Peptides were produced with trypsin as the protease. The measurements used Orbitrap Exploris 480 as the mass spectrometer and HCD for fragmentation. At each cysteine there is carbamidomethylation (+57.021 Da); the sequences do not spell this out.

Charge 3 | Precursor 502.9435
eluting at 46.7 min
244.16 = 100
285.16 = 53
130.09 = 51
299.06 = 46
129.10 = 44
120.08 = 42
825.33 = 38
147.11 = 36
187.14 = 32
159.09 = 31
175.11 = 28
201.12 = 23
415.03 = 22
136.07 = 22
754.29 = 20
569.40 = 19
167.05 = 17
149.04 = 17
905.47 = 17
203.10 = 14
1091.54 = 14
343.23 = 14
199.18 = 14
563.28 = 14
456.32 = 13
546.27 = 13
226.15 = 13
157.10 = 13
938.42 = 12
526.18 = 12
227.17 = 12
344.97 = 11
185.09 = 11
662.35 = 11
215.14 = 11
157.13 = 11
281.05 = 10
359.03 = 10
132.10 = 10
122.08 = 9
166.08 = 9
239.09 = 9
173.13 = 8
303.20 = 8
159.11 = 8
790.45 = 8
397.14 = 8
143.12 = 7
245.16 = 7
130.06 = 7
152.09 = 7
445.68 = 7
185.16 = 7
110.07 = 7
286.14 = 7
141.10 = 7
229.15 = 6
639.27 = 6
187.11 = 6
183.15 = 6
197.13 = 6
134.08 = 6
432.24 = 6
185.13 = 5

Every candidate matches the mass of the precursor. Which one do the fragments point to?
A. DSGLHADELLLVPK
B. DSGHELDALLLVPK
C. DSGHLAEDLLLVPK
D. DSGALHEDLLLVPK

Best fit: B
Per candidate, the matched b and y ions number 7 for A, 11 for B, 8 for C and 7 for D.

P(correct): 99%
Fragment annotation: {"imm H": 110.07, "y1-H2O": 129.10, "y1-NH3": 130.09, "y1": 147.11, "y2-H2O": 226.15, "y2": 244.16, "y3": 343.23, "b4": 397.14, "y4": 456.32, "b5": 526.18, "y5": 569.40, "b6": 639.27, "b7": 754.29, "b8": 825.33, "b9": 938.42}